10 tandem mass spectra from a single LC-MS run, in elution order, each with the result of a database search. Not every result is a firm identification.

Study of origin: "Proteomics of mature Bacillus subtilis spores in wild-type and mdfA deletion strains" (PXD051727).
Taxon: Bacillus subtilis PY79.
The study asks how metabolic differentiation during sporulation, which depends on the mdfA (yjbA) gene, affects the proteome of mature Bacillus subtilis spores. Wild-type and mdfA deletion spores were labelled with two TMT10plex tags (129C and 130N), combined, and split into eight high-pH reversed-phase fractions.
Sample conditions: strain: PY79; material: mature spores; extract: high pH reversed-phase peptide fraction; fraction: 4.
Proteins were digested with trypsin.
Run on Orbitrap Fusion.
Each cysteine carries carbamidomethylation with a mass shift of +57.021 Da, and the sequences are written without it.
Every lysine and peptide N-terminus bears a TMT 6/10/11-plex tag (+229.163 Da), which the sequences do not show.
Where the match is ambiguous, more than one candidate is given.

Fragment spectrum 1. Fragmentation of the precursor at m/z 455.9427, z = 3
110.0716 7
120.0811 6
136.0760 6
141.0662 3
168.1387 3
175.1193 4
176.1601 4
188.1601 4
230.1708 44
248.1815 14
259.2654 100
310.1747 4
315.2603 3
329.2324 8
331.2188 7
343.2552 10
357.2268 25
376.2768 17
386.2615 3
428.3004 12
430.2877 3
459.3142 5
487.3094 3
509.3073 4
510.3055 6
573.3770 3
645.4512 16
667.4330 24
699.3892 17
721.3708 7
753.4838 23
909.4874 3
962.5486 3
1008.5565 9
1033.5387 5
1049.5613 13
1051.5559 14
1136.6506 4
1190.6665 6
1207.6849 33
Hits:
1. TVGPDIGVK and a sodium ion in place of a proton (+21.982 Da), position not fixed by the fragments - 40%
What each peak is: whole tag = 230.1708; y1 = 376.2768; y4 = 645.4512; b5 = 721.3708; b1 = 331.2188; a3 = 459.3142; b2 = 430.2877; b3 = 487.3094

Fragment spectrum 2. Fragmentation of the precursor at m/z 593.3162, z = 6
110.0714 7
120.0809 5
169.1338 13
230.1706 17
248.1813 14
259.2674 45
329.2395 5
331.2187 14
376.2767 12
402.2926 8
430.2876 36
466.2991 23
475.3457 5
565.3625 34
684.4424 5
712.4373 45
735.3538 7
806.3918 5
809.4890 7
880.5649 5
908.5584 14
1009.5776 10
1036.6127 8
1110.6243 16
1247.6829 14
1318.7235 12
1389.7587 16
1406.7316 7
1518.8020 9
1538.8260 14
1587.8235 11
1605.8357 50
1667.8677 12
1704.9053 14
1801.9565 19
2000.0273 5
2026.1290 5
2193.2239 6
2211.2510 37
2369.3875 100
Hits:
1. VHVFPVQEDGSLQSPVSEAAHTGKGPHER picked at isotope +1 - 98%
What each peak is: y13 = 1605.8357; b4 = 712.4373; b3 = 565.3625; b2 = 466.2991; y15 = 1801.9565; whole tag = 230.1706; y8 = 1110.6243; y11 = 1389.7587; y9 = 1247.6829; y14 = 1704.9053; b6 = 908.5584; y10 = 1318.7235; y13-18 = 1587.8235; y7 = 1009.5776; y12 = 1518.8020; b7 = 1036.6127; b11-18 = 1406.7316; H immonium = 110.0714; b5 = 809.4890; a4 = 684.4424; F immonium = 120.0809; b1 = 329.2395; y17-17 = 2000.0273; a6 = 880.5649

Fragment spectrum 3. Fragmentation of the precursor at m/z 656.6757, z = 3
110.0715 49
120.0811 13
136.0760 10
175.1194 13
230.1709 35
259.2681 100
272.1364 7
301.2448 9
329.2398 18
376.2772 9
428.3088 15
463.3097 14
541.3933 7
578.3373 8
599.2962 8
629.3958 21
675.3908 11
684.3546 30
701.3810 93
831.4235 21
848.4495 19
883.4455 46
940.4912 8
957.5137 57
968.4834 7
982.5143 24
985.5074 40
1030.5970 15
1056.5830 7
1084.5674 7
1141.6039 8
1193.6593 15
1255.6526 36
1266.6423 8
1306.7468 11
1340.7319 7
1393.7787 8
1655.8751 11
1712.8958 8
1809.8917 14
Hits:
1. AREDFHVGNLYFNR picked at isotope +1 - 99%
What each peak is: b4 = 701.3810; a6 = 957.5137; H immonium = 110.0715; y7 = 883.4455; b6 = 985.5074; b9 = 1255.6526; whole tag = 230.1709; b4-17 = 684.3546; y8 = 982.5143; b5-17 = 831.4235; b5 = 848.4495; y1 = 175.1194; F immonium = 120.0811; Y immonium = 136.0760; y4 = 599.2962; y10 = 1266.6423; b8 = 1141.6039; b6-17 = 968.4834; y2-17 = 272.1364

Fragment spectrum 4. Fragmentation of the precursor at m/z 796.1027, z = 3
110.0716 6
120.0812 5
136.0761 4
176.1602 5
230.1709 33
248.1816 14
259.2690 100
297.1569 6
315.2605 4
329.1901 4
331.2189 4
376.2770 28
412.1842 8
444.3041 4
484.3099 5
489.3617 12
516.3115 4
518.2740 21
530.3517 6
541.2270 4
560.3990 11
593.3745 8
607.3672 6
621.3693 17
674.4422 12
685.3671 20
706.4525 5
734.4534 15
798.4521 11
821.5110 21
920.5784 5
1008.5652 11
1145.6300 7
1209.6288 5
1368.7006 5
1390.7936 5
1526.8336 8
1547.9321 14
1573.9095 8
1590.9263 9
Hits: none found

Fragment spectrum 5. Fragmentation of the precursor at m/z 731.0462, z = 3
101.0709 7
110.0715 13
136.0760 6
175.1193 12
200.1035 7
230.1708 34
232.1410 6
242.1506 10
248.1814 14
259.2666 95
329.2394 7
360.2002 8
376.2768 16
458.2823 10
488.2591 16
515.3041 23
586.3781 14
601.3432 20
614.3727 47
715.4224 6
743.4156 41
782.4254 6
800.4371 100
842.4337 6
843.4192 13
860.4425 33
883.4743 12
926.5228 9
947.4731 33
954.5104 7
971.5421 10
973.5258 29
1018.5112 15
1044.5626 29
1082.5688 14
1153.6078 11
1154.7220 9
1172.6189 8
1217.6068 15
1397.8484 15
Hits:
1. VEGVEGM[+15.9949]AQALQMIQQGR picked at isotope +1 - 99%
What each peak is: b6 = 800.4371; b4 = 614.3727; b5 = 743.4156; whole tag = 230.1708; y7 = 860.4425; b7 = 947.4731; y8 = 973.5258; y9 = 1044.5626; b3 = 515.3041; y5 = 601.3432; y4 = 488.2591; b10 = 1217.6068; b8 = 1018.5112; a4 = 586.3781; b9-64 = 1082.5688; y7-17 = 843.4192; b7-64 = 883.4743; y1 = 175.1193; b10-64 = 1153.6078; internal-LQ = 242.1506; b2 = 458.2823; y10 = 1172.6189; y3 = 360.2002; b1 = 329.2394; Q immonium = 101.0709; internal-AQ = 200.1035; b8-64 = 954.5104; y2 = 232.1410; a5 = 715.4224; b6-18 = 782.4254

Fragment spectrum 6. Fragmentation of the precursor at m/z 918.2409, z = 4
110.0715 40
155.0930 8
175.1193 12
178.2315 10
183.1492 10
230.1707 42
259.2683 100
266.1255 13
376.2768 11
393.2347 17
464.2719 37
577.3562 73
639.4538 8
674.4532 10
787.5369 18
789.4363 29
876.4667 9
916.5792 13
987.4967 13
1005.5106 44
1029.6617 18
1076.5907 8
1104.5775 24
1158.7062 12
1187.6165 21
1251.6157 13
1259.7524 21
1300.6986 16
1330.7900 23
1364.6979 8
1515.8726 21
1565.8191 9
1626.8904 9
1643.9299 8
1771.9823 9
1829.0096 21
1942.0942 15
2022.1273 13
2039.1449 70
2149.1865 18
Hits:
1. YALPN[+0.9840]SEVM[+15.9949]IHQPLGGAQGQATEIEIAAKR picked at isotope +2 - 90%
What each peak is: b3 = 577.3562; y18 = 2039.1449; b7 = 1005.5106; whole tag = 230.1707; H immonium = 110.0715; b2 = 464.2719; b5 = 789.4363; b8 = 1104.5775; y10 = 1330.7900; y12 = 1515.8726; y9 = 1259.7524; b9-64 = 1187.6165; y16 = 1829.0096; y7 = 1029.6617; y19-18 = 2149.1865; y5 = 787.5369; b1 = 393.2347; b10-64 = 1300.6986; y17 = 1942.0942; y6 = 916.5792; y18-17 = 2022.1273; b7-18 = 987.4967; internal-HQ = 266.1255; b9 = 1251.6157; y8 = 1158.7062; y1 = 175.1193; y4 = 674.4532; y15 = 1771.9823; b12-64 = 1565.8191; b6 = 876.4667; y13-17 = 1626.8904; b10 = 1364.6979; a8 = 1076.5907; y13 = 1643.9299

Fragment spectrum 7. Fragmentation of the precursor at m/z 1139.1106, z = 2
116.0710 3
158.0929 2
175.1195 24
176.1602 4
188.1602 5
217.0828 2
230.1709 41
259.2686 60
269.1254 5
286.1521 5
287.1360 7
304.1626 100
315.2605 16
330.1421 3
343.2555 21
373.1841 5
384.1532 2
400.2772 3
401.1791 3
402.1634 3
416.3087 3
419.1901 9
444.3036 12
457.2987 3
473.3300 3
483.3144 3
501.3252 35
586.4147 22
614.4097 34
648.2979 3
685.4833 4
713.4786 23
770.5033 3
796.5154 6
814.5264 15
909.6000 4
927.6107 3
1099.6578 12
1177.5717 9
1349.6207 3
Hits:
1. LTGIVTLGDLSLSEQTN[+0.9840]ER picked at isotope +1 - 90%
What each peak is: y2 = 304.1626; whole tag = 230.1709; b3 = 501.3252; b4 = 614.4097; y1 = 175.1195; b5 = 713.4786; a4 = 586.4147; b1 = 343.2555; a1 = 315.2605; b6 = 814.5264; b9 = 1099.6578; b2 = 444.3036; y3 = 419.1901; y10 = 1177.5717; y2-17 = 287.1360; b6-18 = 796.5154; y2-18 = 286.1521; b7-18 = 909.6000; a5 = 685.4833; b7 = 927.6107; y3-17 = 402.1634; y5 = 648.2979; a2 = 416.3087; y12 = 1349.6207; a3 = 473.3300; b3-18 = 483.3144; y3-18 = 401.1791; y1-17 = 158.0929; internal-SE = 217.0828

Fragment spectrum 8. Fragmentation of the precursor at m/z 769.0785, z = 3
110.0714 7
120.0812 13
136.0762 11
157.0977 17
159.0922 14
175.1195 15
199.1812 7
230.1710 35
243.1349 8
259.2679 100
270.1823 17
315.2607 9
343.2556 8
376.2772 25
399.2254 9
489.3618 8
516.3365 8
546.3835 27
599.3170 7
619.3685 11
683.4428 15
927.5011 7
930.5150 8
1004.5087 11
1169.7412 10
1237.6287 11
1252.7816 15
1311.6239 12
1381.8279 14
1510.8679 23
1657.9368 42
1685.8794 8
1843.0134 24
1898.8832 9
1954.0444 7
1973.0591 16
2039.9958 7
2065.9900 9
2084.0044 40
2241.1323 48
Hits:
1. DINASITFYEEVLGM[+15.9949]K picked at isotope +1 - 25%
2. MYKDANVTYDINSRR picked at isotope +1 - 15%
3. DIN[+0.9840]ASITFYEEVLGM[+15.9949]K - 5%
What each peak is (best match): whole tag = 230.1710; y1 = 376.2772; F immonium = 120.0812; Y immonium = 136.0762; b9-17 = 1237.6287; y3-64 = 516.3365; b7-17 = 927.5011

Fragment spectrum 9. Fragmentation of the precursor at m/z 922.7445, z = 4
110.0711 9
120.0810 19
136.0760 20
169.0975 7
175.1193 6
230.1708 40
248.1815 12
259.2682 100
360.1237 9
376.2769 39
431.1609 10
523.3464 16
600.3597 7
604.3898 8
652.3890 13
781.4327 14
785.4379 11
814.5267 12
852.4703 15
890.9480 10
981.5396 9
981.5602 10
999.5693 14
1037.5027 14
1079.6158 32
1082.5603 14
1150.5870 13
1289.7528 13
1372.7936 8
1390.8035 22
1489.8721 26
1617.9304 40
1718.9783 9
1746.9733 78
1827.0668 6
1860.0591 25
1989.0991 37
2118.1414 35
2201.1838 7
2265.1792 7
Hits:
1. EEAYKPLTVQELEEM[+15.9949]LNITEAEEFK picked at isotope +1 - 95%
What each peak is: b11 = 1746.9733; whole tag = 230.1708; b10 = 1617.9304; y1 = 376.2769; b13 = 1989.0991; b14 = 2118.1414; b5 = 1079.6158; b9 = 1489.8721; b12 = 1860.0591; b8 = 1390.8035; Y immonium = 136.0760; F immonium = 120.0810; y2 = 523.3464; y5 = 852.4703; y4 = 781.4327; y7 = 1082.5603; y3 = 652.3890; b7 = 1289.7528; a11 = 1718.9783; b8-18 = 1372.7936; b15-64 = 2201.1838; b15 = 2265.1792

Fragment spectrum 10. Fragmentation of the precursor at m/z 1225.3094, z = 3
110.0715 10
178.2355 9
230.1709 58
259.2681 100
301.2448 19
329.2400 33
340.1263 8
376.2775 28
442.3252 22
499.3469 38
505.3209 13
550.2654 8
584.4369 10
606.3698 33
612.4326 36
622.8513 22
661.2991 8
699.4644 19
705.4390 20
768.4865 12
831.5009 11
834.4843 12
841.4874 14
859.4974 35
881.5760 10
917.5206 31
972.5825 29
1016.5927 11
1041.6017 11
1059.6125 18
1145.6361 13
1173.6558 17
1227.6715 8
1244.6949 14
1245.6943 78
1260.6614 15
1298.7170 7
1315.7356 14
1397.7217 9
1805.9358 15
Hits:
1. VLGISCISNAAAGILDQPLSHDEVM[+15.9949]EVTEK picked at isotope +3 - 95%
What each peak is: b10 M+1 = 1245.6943; whole tag = 230.1709; b3 = 499.3469; b4 = 612.4326; b6 = 859.4974; y3 = 606.3698; b1 = 329.2400; y6-64 = 917.5206; b7 = 972.5825; y1 = 376.2775; b2 = 442.3252; y4 = 705.4390; b5 = 699.4644; a1 = 301.2448; b8 = 1059.6125; b9 = 1173.6558; y9-64 = 1260.6614; b6-18 = 841.4874; b10 = 1244.6949; b11 = 1315.7356; y2 = 505.3209; y8-64 = 1145.6361; y5 = 834.4843; b8-18 = 1041.6017; a6 = 831.5009; y7-64 = 1016.5927; H immonium = 110.0715; a4 = 584.4369; y24-18^2+ = 1397.7217; internal-SHD = 340.1263; b10-17 = 1227.6715; internal-PLSHD = 550.2654; b11-17 = 1298.7170